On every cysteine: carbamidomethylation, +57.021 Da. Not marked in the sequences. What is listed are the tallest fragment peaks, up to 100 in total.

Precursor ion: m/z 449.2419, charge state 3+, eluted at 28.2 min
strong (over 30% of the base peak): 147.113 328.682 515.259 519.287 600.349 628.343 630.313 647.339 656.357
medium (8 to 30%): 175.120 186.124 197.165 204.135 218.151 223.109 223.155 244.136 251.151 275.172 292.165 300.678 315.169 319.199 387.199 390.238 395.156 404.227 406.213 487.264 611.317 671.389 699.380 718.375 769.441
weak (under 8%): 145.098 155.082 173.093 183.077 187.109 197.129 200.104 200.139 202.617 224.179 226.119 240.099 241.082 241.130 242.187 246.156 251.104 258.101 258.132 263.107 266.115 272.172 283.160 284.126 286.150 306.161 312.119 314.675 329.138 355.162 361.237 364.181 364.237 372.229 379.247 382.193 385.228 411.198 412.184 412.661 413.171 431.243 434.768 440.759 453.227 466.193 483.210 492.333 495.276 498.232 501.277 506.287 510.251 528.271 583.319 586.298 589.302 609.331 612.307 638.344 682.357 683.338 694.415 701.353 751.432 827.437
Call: TREQLAQEATAK (prob. 0.99)
Calculated monoisotopic mass: 1344.6997 Da
Precursor error: +3.1 ppm
Explained intensity: 48%
Precursor neutral mass: 1344.704 Da
Stretches of unproven order: T1-E3
Fragment ions: 145.098 internal AT-CO | 147.113 y1 | 155.082 internal AT-H2O | 173.093 internal AT | 187.109 y4-NH3^2 | 200.104 internal AQ | 200.139 y2-H2O | 218.151 y2 | 241.130 b2-NH3 | 258.132 b4^2 | 286.150 internal RE | 306.161 b5-NH3^2 | 314.675 b5^2 | 315.169 y6-H2O^2 | 319.199 y3 | 372.229 y4-H2O | 387.199 b3 | 390.238 y4 | 487.264 a4 | 498.232 b4-NH3 | 515.259 b4 | 600.349 a5 | 611.317 b5-NH3 | 628.343 b5 | 630.313 y6-NH3 | 647.339 y6 | 671.389 a6 | 682.357 b6-NH3 | 699.380 b6 | 701.353 y7-NH3 | 718.375 y7 | 827.437 b7
Likely co-fragmented peptide: KIHIMAGK/2 at m/z 449.27, with 204.135 y2 | 242.187 b2 | 275.172 y3 | 379.247 b3 | 406.213 y4 | 492.333 b4 | 656.357 y6 | 751.432 b7 | 769.441 y7

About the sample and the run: In terms of species, the sample is from Bombyx mori. Sample conditions: material: whole animal; time: pupa, day 3 post-pupation; stage: pupa. Cleaved with trypsin. Tandem mass spectra were obtained on Orbitrap Exploris 480 by means of HCD fragmentation.